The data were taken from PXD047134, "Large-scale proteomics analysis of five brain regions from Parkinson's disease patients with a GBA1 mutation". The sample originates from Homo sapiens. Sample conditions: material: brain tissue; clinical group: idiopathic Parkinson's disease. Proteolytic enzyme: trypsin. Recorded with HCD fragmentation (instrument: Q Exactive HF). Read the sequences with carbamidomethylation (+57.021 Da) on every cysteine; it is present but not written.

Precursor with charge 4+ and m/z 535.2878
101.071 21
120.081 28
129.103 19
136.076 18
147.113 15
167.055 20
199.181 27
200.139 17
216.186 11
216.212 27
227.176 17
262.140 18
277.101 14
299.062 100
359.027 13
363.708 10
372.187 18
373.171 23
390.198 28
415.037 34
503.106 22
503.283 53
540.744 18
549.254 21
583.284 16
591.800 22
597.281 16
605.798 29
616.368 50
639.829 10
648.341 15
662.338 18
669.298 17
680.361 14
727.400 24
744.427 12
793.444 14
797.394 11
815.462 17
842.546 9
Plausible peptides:
1) YRGEYKDNALLAQLIQDK, probability 99%
Theoretical neutral mass: 2137.1168 Da; Error: +2.5 ppm; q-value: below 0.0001; Neutral mass: 2137.122 Da; Residues whose order the peaks leave open: Y1-Y5, D7-A9
Assigned peaks: 101.071: immonium Q, 129.103: y1-H2O, 136.076: immonium Y, 147.113: y1, 199.181: int. LL-CO, 227.176: int. LL, 262.140: y2, 363.708: y6-H2O++, 372.187: y3-H2O, 373.171: y3-NH3, 390.198: y3, 503.283: y4, 540.744: b9-NH3++, 549.254: b9++, 597.281: b10-NH3++, 605.798: b10++, 616.368: y5, 662.338: b11++, 669.298: b5, 727.400: y6-NH3, 744.427: y6, 797.394: b6, 815.462: y7